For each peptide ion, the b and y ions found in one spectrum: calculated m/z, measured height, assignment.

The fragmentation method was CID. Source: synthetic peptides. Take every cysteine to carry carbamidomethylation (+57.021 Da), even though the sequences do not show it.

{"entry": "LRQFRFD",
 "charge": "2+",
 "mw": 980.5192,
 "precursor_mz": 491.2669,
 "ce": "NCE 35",
 "mz": [270.192,281.113,351.214,398.251,424.748,434.725,437.214,545.319,584.283,701.421,712.341],
 "h": [11,9,100,7,31,36,7,11,14,2,39],
 "ion": ["b2","y2","b5^2+","b3","b6^2+","y6^2+","y3","b4","y4","b5","y5"]}

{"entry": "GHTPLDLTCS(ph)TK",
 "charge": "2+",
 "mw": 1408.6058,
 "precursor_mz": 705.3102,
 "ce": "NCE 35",
 "mz": [248.160,296.135,367.695,393.188,395.164,415.159,498.234,506.272,509.220,557.746,575.190,608.270,621.299,632.257,676.237,676.799,734.383,789.321,835.431,904.348,995.461,1017.432,1114.485,1162.460,1215.533,1263.508],
 "h": [4,35,2,2,8,3,3,58,3,3,10,20,21,9,11,100,5,20,4,21,3,12,92,1,12,4],
 "ion": ["y2","b3","b7^2+","b4","y6^2+","y3","b9^2+","b5","y8^2+","y9^2+","y4","y10^2+","b6","b11^2+","y5","y11^2+","b7","y6","b8","y7","b9","y8","y9","b10","y10","b11"]}

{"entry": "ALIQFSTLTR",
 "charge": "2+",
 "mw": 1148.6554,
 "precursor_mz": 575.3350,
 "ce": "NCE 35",
 "mz": [175.119,185.128,276.167,298.213,389.251,426.271,483.274,490.298,539.816,660.372,724.399,761.419,852.457,874.503,965.541,975.551],
 "h": [3,10,16,17,12,21,100,22,3,10,96,4,79,11,24,5],
 "ion": ["y1","b2","y2","b3","y3","b4","y8^2+","y4","y9^2+","b6","y6","b7","y7","b8","y8","b9"]}

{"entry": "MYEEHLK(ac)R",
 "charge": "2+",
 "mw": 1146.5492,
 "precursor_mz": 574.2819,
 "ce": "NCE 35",
 "mz": [175.119,295.111,298.187,345.224,345.631,362.709,402.173,424.154,427.230,458.309,487.226,508.762,553.196,595.367,690.255,724.410,803.339,853.453,973.445,1016.516],
 "h": [9,35,16,61,7,9,3,28,46,82,4,74,30,98,40,80,31,100,23,18],
 "ion": ["y1","b2","y4^2+","y2","b5^2+","y5^2+","b6^2+","b3","y6^2+","y3","b7^2+","y7^2+","b4","y4","b5","y5","b6","y6","b7","y7"]}

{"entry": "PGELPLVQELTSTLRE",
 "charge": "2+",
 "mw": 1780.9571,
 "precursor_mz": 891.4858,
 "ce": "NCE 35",
 "mz": [284.124,304.162,397.208,417.246,494.261,518.293,605.325,607.345,693.385,706.373,749.927,819.457,834.472,842.959,948.500,963.515,1076.558,1175.627,1177.646,1288.711,1385.763],
 "h": [29,6,65,6,6,19,35,19,48,71,6,45,13,3,35,10,97,32,32,10,100],
 "ion": ["b3","y2","b4","y3","b5","y4","y5","b6","y12^2+","y6","y13^2+","y7","b8","y15^2+","y8","b9","y9","y10","b11","y11","y12"]}

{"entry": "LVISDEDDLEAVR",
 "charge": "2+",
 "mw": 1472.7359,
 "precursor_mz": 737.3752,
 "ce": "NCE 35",
 "mz": [213.160,274.187,326.244,345.224,351.693,413.276,473.727,474.267,528.303,531.241,574.757,587.351,631.299,657.345,680.833,702.378,772.372,817.405,887.399,946.448,1000.483,1061.475,1129.526,1148.507,1200.563,1261.591,1299.631],
 "h": [6,5,10,19,1,5,3,23,7,2,2,11,100,11,10,13,8,31,9,30,10,40,14,92,7,60,23],
 "ion": ["b2","y2","b3","y3","y6^2+","b4","y8^2+","y4","b5","y9^2+","y10^2+","y5","y11^2+","b6","y12^2+","y6","b7","y7","b8","y8","b9","y9","b10","y10","b11","y11","b12"]}

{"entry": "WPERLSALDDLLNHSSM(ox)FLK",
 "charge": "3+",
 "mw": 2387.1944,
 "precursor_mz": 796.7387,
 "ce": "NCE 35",
 "mz": [277.654,321.170,341.687,364.686,385.203,407.265,413.182,420.722,433.215,477.264,490.237,534.777,546.779,554.301,569.283,592.291,603.321,641.333,648.833,660.834,682.367,705.375,718.348,728.365,762.396,769.399,774.890,830.926,840.436,853.925,865.424,874.442,910.467,953.520,979.467,988.517,991.475,1053.038,1065.010,1068.547,1092.551,1101.565,1121.552,1183.574,1205.635,1296.658,1320.662,1409.742,1523.785],
 "h": [4,1,5,2,3,3,4,3,12,3,16,7,14,6,9,29,27,11,30,66,23,40,11,37,26,79,100,16,12,24,32,15,14,6,34,9,22,73,32,43,15,15,43,36,2,9,1,6,12],
 "ion": ["y4^2+","y5^2+","b5^2+","y6^2+","b6^2+","y3","b3","b7^2+","y7^2+","b8^2+","y8^2+","b9^2+","y9^2+","y4","b4","b10^2+","y10^2+","y5","b11^2+","y11^2+","b5","b12^2+","y12^2+","y6","b13^2+","b6","y13^2+","b14^2+","b7","y15^2+","y7","b15^2+","y16^2+","b8","y8","y17^2+","b17^2+","y18^2+","b18^2+","b9","y9","y19^2+","b19^2+","b10","y10","b11","y11","b12","b13"]}